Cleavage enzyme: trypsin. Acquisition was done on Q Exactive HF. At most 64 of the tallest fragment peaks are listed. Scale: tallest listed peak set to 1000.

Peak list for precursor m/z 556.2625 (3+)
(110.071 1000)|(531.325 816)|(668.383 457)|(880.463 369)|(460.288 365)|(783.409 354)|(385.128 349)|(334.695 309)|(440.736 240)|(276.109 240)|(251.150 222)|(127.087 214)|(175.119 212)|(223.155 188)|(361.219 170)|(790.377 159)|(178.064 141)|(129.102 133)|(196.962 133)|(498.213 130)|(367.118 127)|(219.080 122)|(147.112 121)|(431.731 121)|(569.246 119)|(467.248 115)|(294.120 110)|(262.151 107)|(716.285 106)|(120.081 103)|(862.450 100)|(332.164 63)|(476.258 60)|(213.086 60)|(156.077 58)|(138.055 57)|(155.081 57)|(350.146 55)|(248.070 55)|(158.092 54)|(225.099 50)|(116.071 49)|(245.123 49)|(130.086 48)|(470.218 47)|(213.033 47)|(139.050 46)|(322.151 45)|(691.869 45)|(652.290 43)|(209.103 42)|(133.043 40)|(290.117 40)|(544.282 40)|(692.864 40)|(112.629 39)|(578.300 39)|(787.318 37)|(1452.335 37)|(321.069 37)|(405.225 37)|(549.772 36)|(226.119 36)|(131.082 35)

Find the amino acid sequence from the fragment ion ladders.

The precursor ion at m/z 556.2625 carries charge 3+, so its neutral mass is 1665.766 Da.

The y ions, taken from the C-terminus, build up from water plus a proton (19.018):
y1 175.119: +156.101 = R
y2 262.151: +87.032 = S
y3 361.219: +99.068 = V
y4 460.288: +99.069 = V
y5 531.325: +71.037 = A
y6 668.383: +137.058 = H
y7 783.409: +115.026 = perhaps D
y8 880.463: +97.054 = P
The last y ion falls 786.31 short of MH+, which corresponds to an unresolved gap

Reading from the N-terminal end, the b series starts at a proton (1.007):
b2 248.070: +247.063 = a gap (could be C(+57.02) + S, in either order)
b3 385.128: +137.058 = H
b4 498.213: +113.085 = L/I
b5 569.246: +71.033 = A
b6 716.285: +147.039 = M(+15.99)
b7 787.318: +71.033 = A

These singly charged ions give only part of the sequence: <gap 247.063>HLAM[+15.9949]AP<gap 115.026>HAVVSR. Each L may be isoleucine.

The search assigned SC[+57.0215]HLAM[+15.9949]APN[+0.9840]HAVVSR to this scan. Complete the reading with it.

Gap 247.063 -> SC[+57.0215] (247.063)
Gap 115.026 -> N[+0.9840] (115.027)
Calculated mass 1665.772 Da; observed 1665.766 Da.

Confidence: secure
Annotated peaks:
175.119	y1
262.151	y2
361.219	y3
460.288	y4
531.325	y5
668.383	y6
334.695	y6++
783.409	y7
880.463	y8
440.736	y8++
476.258	y9++
549.772	y10++
790.377	y14++
248.070	b2
385.128	b3
498.213	b4
569.246	b5
716.285	b6
787.318	b7
158.092	y1-NH3
245.123	y2-NH3
862.450	y8-H2O
431.731	y8-H2O++
467.248	y9-H2O++
367.118	b3-H2O
652.290	b6-CH4SO
470.218	a4
209.103	internal-HA
213.086	internal-PN[+0.9840]
219.080	internal-AM[+15.9949]
223.155	internal-HL-CO
251.150	internal-HL
290.117	internal-AM[+15.9949]A
332.164	internal-LAM[+15.9949]
350.146	internal-PN[+0.9840]H
110.071	imm. H
133.043	imm. C(cam)